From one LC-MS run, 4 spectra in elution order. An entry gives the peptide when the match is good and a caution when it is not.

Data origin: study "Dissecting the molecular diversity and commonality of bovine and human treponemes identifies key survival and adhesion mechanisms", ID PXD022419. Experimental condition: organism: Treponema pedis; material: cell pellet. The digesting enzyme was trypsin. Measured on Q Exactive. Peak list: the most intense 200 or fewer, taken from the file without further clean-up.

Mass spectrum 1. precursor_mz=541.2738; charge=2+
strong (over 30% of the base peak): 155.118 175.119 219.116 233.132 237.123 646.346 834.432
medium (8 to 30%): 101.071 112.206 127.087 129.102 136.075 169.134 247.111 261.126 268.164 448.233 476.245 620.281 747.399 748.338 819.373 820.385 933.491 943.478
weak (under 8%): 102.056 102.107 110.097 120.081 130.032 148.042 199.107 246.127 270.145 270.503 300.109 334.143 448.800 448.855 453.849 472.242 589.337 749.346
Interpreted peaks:
219.116 → a(2)
834.432 → y(8)
175.119 → y(1)
646.346 → y(6)
247.111 → b(2)
476.245 → y(4)
747.399 → y(7)
933.491 → y(9)
102.056 → Imm-E
270.145 → b(3)-CH4SO
334.143 → b(3)
Putative IDs:
* M(ox)VSTGITAER selected as M+1 - 0.90
Residues the ladder does not order: G5-I6, T7-E9
Looks chimeric with: M(ox)LAQGDC(cam)IR (2+, m/z 540.25): b(2) 261.126, y(3) 448.233, y(5) 620.281, y(6) 748.338, y(7) 819.373

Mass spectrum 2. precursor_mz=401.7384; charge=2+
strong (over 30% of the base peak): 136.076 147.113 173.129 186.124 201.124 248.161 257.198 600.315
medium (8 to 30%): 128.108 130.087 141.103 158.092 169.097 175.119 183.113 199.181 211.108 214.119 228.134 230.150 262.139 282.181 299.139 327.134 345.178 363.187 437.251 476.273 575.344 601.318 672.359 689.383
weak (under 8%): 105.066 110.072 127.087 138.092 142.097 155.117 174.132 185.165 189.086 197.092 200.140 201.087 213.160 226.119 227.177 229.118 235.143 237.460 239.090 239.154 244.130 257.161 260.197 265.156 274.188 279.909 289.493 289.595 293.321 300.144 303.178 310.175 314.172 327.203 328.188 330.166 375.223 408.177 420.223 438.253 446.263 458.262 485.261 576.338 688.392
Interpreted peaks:
248.161 → y(2)
147.113 → y(1)
363.187 → y(3)
228.134 → b(2)
476.273 → y(4)
130.087 → y(1)-NH3
689.383 → y(6)
575.344 → y(5)
672.359 → y(6)-NH3
230.150 → y(2)-H2O
211.108 → b(2)-NH3
345.178 → y(3)-H2O
200.140 → a(2)
327.203 → b(3)
458.262 → y(4)-H2O
328.188 → int. VLD
310.175 → b(3)-NH3
330.166 → int. LDT
Putative IDs:
* INVLDTK - 0.98
Residues the ladder does not order: none

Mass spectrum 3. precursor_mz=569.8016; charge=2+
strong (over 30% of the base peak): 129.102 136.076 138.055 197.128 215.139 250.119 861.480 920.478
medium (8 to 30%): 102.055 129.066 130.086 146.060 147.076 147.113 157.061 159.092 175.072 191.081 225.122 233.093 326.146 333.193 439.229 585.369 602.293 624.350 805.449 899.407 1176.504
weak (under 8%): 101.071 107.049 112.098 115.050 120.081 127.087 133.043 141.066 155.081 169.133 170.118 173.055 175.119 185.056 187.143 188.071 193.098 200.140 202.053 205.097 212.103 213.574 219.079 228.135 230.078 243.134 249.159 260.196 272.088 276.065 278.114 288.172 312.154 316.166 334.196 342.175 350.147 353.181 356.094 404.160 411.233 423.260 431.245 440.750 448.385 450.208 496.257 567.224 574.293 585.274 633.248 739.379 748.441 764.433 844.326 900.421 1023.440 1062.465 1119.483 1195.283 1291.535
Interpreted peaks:
136.076 → Imm-Y
250.119 → a(2)
861.480 → y(7)
129.102 → y(1)-H2O
147.113 → y(1)
130.086 → y(1)-NH3
326.146 → int. PNN
439.229 → int. PNNL
602.293 → int. PNNLY
764.433 → y(6)
260.196 → y(2)
342.175 → int. NNL
423.260 → y(3)
431.245 → y(7) 2+
278.114 → b(2)
Putative IDs:
* NYPNNLYIK - 0.45
Looks chimeric with: ELSSDGGYC(cam)DKYWK (3+, m/z 569.92): b(2) 243.134, y(2) 333.193, y(3) 496.257, y(4) 624.350, y(5) 739.379, y(6) 899.407, y(7) 1062.465, y(10) 1291.535

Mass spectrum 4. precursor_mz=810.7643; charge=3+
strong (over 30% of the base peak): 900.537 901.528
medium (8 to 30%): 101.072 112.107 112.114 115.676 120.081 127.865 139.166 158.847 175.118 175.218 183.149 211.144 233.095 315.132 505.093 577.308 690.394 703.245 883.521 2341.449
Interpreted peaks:
900.537 → y(8)
183.149 → int. PL-CO
233.095 → b(2)
211.144 → int. PL
577.308 → y(5)
690.394 → y(6)
175.118 → y(1)
101.072 → Imm-Q
Putative IDs:
* TMLQEGLGLQADSSVPLIGMITR - 0.60